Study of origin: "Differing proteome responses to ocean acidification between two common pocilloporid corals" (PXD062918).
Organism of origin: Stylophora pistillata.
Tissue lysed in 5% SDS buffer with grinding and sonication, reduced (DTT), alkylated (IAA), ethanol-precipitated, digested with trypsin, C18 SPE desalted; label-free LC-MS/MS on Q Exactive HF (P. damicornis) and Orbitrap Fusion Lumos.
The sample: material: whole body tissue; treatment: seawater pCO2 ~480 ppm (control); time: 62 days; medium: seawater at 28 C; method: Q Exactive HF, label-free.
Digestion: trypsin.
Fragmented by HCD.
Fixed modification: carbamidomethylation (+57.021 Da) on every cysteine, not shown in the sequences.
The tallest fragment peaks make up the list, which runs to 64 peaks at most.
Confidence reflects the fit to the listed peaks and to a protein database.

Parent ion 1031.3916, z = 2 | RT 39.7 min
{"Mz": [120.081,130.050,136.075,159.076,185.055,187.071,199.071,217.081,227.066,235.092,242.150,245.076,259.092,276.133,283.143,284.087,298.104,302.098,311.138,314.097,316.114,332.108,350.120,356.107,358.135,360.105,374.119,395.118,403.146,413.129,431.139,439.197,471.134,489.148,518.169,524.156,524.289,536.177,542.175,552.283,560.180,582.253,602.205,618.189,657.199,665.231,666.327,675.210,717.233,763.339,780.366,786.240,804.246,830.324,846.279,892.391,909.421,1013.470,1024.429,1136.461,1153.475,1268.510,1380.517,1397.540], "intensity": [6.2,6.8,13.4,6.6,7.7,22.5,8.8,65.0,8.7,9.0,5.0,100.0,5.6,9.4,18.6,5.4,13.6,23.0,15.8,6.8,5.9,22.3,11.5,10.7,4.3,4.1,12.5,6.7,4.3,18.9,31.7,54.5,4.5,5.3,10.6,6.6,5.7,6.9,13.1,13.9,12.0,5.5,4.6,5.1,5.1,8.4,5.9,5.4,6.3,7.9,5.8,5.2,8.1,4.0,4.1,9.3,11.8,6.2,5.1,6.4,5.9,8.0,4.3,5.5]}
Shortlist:
  YFQINNEDEDEEGEDES (prob. 99%)
Modified residues: none
Molecular formula: C84H116N20O41
Precursor error: +3.9 ppm
Matched intensity: 80%
Cleavages seen: 13 of 16
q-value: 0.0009
Residues the ladder does not order: Y1-F2, G13-E14, E16-S17
Fragment matches: 245.076 = int ED | 217.081 = y2-H2O | 439.197 = b3 | 431.139 = int DEEG | 302.098 = int GED | 187.071 = int EG | 332.108 = y3-H2O | 283.143 = a2 | 311.138 = b2 | 552.283 = b4 | 298.104 = int EEG-H2O | 136.075 = imm(Y) | 374.119 = int EDE | 909.421 = b7 | 350.120 = y3 | 356.107 = int EDE-H2O | 518.169 = y5-H2O | 276.133 = int FQ | 892.391 = b7-NH3 | 235.092 = y2 | 227.066 = int ED-H2O | 665.231 = y6 | 1268.510 = b10 | 763.339 = b6-NH3 | 536.177 = y5 | 159.076 = int EG-CO | 1136.461 = b9-NH3 | 120.081 = imm(F) | 1153.475 = b9 | 666.327 = b5 | 316.114 = int EEG | 780.366 = b6 | 524.289 = a4 | 259.092 = int EE | 1397.540 = b11 | 284.087 = int GED-H2O | 489.148 = int EDED | 1024.429 = b8 | 242.150 = int QI | 1380.517 = b11-NH3 | 358.135 = int NNE | 360.105 = int DED